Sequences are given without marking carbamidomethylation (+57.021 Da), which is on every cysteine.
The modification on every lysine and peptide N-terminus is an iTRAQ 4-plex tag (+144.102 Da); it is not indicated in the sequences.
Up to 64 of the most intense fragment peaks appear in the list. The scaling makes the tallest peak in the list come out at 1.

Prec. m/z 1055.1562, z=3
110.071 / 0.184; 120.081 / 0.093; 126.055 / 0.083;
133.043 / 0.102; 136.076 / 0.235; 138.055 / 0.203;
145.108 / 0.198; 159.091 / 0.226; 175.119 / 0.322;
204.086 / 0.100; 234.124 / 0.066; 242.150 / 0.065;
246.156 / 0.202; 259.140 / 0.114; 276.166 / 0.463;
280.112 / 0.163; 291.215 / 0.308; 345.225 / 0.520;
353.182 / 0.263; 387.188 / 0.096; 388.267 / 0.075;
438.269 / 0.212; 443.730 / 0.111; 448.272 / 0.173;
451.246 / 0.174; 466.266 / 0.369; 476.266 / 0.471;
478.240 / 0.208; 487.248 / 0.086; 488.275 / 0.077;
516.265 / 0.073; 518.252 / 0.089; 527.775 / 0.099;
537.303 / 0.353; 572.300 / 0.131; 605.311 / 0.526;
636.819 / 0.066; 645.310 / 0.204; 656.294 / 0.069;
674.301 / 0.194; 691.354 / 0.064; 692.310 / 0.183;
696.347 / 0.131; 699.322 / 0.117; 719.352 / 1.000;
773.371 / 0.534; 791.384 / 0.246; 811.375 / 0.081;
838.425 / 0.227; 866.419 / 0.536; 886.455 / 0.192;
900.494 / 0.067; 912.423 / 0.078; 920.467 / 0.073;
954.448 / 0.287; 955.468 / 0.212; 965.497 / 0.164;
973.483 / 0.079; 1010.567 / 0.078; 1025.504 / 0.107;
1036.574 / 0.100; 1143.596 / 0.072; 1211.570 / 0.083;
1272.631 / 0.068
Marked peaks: imm C(cam) at 133.043, imm Y at 136.076, intact tag at 145.108, imm W at 159.091, y1 at 291.215, y2 at 451.246, b3 at 518.252, b5-H2O at 674.301, b5 at 692.310, y5 at 696.347, b6-H2O at 773.371, b6 at 791.384, y6 at 811.375, y7 at 912.423, b7 at 954.448, y8 at 1025.504, y10 at 1211.570
Candidates, best first:
* VCNSSVYLWPNSDANTGELTDSSACK: probable, 90%
Modifications: only the fixed ones
Precursor error: -0.3 ppm
Explained intensity: 26%
Backbone bonds with an ion: 11 of 25
Taxon: Mus musculus
Observed mass: 3162.447 Da
Order taken from the database: V1-N3, L8-T16, G17-E18, S22-A24

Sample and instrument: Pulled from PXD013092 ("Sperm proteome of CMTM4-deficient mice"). The biological material was derived from Mus musculus. Experimental condition: material: sperm; itraq mix: Cmtm4 knockout and wild type. Digestion was done with trypsin. Acquired on Q Exactive.